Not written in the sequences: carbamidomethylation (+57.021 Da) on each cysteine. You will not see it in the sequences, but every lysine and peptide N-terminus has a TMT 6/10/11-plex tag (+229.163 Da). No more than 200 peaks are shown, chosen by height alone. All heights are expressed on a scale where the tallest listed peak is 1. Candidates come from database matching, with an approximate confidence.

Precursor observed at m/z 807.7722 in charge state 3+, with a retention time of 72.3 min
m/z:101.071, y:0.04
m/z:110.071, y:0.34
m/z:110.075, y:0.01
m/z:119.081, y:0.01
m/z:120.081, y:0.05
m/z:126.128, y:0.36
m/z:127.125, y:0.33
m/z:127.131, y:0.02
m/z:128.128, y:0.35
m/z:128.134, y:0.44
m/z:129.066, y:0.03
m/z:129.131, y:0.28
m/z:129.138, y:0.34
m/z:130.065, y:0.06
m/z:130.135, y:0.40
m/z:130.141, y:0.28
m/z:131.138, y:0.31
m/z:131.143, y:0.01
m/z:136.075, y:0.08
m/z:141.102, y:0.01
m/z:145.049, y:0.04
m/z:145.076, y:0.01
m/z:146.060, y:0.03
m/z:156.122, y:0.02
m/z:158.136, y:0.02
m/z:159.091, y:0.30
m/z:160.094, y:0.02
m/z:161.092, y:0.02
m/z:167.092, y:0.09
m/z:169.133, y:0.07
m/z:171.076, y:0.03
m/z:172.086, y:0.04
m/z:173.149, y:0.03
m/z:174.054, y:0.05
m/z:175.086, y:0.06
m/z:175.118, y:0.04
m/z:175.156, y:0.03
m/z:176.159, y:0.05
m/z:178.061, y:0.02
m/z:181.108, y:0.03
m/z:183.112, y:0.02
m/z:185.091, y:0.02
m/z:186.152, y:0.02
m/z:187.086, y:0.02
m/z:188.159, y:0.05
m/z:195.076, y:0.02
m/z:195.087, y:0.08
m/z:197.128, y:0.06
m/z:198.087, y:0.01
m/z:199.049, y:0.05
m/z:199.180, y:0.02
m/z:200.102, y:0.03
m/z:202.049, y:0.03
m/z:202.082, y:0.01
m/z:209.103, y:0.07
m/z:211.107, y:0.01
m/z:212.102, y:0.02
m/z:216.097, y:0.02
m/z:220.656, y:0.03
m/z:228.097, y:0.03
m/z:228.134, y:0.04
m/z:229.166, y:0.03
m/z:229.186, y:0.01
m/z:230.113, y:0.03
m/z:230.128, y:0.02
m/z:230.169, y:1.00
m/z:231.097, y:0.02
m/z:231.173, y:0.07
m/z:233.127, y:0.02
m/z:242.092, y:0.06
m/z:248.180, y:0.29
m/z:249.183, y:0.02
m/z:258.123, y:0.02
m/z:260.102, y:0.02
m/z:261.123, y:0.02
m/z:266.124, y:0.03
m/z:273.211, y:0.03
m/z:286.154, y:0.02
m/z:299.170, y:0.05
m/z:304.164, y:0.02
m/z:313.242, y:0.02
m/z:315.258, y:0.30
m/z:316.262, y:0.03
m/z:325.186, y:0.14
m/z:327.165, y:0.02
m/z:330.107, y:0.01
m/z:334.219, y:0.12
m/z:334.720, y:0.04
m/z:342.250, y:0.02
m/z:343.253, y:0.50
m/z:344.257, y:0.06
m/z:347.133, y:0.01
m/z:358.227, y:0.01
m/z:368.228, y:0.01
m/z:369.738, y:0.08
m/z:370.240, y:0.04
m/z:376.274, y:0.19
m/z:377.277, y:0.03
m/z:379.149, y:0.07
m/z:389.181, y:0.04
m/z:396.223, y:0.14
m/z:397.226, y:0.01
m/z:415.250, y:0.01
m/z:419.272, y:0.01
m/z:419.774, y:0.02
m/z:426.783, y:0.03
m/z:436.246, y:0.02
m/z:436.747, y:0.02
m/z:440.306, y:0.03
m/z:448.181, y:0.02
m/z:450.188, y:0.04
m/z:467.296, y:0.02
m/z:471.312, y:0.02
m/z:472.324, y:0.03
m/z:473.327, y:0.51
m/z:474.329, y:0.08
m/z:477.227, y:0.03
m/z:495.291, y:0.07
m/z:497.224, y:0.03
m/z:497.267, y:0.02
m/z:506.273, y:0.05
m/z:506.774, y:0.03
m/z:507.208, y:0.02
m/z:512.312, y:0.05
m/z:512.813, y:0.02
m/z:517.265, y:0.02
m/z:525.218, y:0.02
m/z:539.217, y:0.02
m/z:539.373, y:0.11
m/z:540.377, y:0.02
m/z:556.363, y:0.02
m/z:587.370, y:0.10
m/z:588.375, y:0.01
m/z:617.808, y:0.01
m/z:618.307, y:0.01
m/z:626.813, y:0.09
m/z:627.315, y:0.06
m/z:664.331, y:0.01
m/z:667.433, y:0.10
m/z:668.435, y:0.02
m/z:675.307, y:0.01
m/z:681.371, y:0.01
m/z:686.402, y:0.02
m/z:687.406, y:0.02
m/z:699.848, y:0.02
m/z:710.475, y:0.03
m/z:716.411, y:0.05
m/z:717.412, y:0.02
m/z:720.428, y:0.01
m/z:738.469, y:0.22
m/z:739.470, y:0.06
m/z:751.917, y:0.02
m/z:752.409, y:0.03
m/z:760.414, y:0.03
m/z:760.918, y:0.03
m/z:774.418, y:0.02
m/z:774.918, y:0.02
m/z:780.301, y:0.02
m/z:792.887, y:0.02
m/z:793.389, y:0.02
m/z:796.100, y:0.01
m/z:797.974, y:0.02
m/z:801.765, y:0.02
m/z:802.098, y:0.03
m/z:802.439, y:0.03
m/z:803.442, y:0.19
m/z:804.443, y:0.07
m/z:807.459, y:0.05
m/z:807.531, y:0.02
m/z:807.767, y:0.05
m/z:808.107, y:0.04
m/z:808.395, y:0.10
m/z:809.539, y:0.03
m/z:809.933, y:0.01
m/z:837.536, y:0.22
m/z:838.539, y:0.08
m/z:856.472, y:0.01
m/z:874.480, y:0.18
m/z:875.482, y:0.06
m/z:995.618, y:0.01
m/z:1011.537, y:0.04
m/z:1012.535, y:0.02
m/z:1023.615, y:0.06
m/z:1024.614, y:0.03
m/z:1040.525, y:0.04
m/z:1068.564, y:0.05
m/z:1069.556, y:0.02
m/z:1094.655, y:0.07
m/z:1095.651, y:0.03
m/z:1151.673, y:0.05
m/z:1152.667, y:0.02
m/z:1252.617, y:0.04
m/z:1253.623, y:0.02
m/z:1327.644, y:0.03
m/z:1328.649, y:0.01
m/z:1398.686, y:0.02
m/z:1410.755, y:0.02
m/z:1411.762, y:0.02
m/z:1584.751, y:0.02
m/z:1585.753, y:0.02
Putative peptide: IPVQAVWAGW(ox)GHASENPK
Chance of being right: 90%
Formula: C106[13C]8H171N27[15N]2O29 | Theoretical neutral mass: 2420.3007 Da | Intensity explained: 77% | Bonds covered: 17 of 17 | Order taken from the database: none
Peak labels: 376.274 y1; 473.327 y2; 587.370 y3; 716.411 y4; 803.442 y5; 874.480 y6; 1011.537 y7; 506.273 y7++; 1068.564 y8; 1327.644 y10; 664.331 y10++; 1398.686 y11; 699.848 y11++; 792.887 y12++; 343.253 b1; 440.306 b2; 539.373 b3; 667.433 b4; 738.469 b5; 837.536 b6; 1023.615 b7; 1094.655 b8; 1151.673 b9; 774.418 b12++; 809.933 b13++; 856.472 y6-H2O; 497.267 y7-H2O++; 1252.617 y9-H2O; 626.813 y9-H2O++; 315.258 a1; 710.475 a5; 809.539 a6; 995.618 a7; 801.765 precursor-H2O+++; 807.767 precursor+++; 129.066 internal-AG; 167.092 internal-GH-CO; 169.133 internal-PV-CO; 181.108 internal-HA-CO; 195.087 internal-GH; 197.128 internal-PV; 200.102 internal-QA; 209.103 internal-HA; 212.102 internal-NP; 228.134 internal-VQ; 230.128 internal-WA-CO; 258.123 internal-WA; 260.102 internal-GW(ox); 266.124 internal-GHA; 286.154 internal-VW; 299.170 internal-VQA; 325.186 internal-PVQ; 396.223 internal-PVQA; 495.291 internal-PVQAV; 681.371 internal-PVQAVW; 101.071 immonium Q; 110.071 immonium H; 159.091 immonium W; 230.169 whole tag; 126.128 tag reporter; 127.125 tag reporter; 127.131 tag reporter; 128.128 tag reporter; 128.134 tag reporter; 129.131 tag reporter; 129.138 tag reporter; 130.135 tag reporter; 130.141 tag reporter; 131.138 tag reporter; 131.143 tag reporter; 160.094 immonium W M+1; 231.173 whole tag M+1; 316.262 a1 M+1; 344.257 b1 M+1; 377.277 y1 M+1; 397.226 internal-PVQA M+1; 474.329 y2 M+1; 506.774 y7++ M+1; 540.377 b3 M+1; 588.375 y3 M+1; 627.315 y9-H2O++ M+1; 668.435 b4 M+1; 717.412 y4 M+1; 739.470 b5 M+1; 774.918 b12++ M+1; 793.389 y12++ M+1; 802.098 precursor-H2O+++ M+1; 802.439 precursor-H2O+++ M+2; 804.443 y5 M+1; 808.107 precursor+++ M+1; 838.539 b6 M+1; 875.482 y6 M+1; 1012.535 y7 M+1; 1024.614 b7 M+1; 1095.651 b8 M+1; 1152.667 b9 M+1; 1253.623 y9-H2O M+1; 1328.649 y10 M+1

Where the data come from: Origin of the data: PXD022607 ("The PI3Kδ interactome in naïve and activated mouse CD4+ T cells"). The sample was sourced from Mus musculus. Sample conditions: material: CD4+ T cell blasts; extract: streptavidin affinity purification; mixed: p110δ-AviTag vs control pull-down, unstimulated vs TCR-stimulated. Digestion: trypsin. Setup: Q Exactive Plus, HCD.